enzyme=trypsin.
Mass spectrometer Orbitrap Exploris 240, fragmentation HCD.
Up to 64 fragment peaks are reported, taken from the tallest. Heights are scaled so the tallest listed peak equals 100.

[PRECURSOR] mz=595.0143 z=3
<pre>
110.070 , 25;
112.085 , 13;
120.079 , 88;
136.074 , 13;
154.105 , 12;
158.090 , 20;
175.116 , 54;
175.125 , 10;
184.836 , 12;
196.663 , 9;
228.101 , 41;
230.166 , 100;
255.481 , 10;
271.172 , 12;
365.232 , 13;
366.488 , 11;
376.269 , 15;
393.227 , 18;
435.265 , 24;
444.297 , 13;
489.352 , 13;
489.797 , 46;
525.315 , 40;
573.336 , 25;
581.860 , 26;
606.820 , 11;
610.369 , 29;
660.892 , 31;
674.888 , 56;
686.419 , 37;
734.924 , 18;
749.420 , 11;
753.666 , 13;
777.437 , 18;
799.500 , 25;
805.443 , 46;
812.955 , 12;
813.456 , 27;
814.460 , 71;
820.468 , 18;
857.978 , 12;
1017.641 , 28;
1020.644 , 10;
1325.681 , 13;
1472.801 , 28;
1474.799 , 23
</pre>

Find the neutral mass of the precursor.
1782.021 Da [(m/z − 1.00728) × 3].

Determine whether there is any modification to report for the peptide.
Yes. The peptide carries the following: a TMT 6/10/11-plex tag on the N-terminus and a TMT 6/10/11-plex tag on K3.

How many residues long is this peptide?
11 residues in total.

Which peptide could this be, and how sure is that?
1) [TMT6plex]-YLK[TMT6plex]DAIGEFIR [confident]

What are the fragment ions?
112.085: Imm-R-NH3
120.079: Imm-F
136.074: Imm-Y
158.090: y1-NH3
175.116: y1
230.166: cleaved tag
271.172: y2-NH3
365.232: a1
393.227: b1
435.265: y3
489.797: b4²⁺
525.315: b5²⁺
581.860: b6²⁺
610.369: b7²⁺
674.888: b8²⁺
805.443: y7